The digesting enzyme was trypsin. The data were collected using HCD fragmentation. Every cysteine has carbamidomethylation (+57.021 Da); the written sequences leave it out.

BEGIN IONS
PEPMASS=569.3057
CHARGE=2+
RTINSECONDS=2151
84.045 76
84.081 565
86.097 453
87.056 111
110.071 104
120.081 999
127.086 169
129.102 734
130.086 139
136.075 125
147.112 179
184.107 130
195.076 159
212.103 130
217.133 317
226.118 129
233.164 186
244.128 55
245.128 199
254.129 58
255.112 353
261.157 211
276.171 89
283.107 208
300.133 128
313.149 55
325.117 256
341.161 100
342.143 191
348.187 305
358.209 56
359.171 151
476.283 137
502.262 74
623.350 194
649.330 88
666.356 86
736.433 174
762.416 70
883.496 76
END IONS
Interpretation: not identified